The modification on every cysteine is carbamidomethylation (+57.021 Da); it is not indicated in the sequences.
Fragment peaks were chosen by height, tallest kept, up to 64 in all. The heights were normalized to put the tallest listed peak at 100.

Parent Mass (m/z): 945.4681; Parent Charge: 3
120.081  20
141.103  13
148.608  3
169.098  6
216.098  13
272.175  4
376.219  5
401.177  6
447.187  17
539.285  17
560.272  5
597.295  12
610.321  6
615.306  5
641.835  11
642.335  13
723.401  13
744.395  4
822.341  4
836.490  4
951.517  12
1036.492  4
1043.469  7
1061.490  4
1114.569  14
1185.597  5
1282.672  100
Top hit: SQNATITNSGSFSSAVPAYDILAYGTAK (90%)
Elemental formula: C124H192N32O44; Calculated monoisotopic mass: 2833.3770 Da; Precursor mass error: +1.9 ppm; Matched intensity: 94%; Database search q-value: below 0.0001; Source protein: Hypothetical 7-alpha-hydroxysteroid dehydrogenase (BruAb1_1605, Q57BQ6); Protein positions: 141-168; Protein's organism: Brucella abortus; Order taken from the database: S1-Q2, N3-A4, T5-I6, T7-S11, F12-V16, G25-K28
Ion assignments: 1282.672 = y12 | 120.081 = imm F | 539.285 = y5 | 447.187 = internal PAYD | 1114.569 = y10 | 723.401 = y7 | 216.098 = b2 | 141.103 = internal PA-28 | 642.335 = y12^2+ isotope | 597.295 = b6-18 | 951.517 = y9 | 641.835 = y12^2+ | 1043.469 = b11-18 | 610.321 = y6 | 401.177 = b4 | 169.098 = internal PA | 560.272 = internal PAYDI | 615.306 = b6 | 1185.597 = y11 | 376.219 = y4 | 836.490 = y8 | 1061.490 = b11

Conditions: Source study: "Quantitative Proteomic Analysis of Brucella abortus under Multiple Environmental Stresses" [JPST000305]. Origin (species): Brucella abortus. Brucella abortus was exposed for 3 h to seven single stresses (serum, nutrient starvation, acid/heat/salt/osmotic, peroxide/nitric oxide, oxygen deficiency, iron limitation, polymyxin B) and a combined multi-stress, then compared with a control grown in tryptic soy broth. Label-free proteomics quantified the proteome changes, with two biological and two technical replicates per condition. Recorded for this sample: strain: 104-M; material: cells. The peptides come from proteins digested with trypsin. Spectra were acquired on Q Exactive.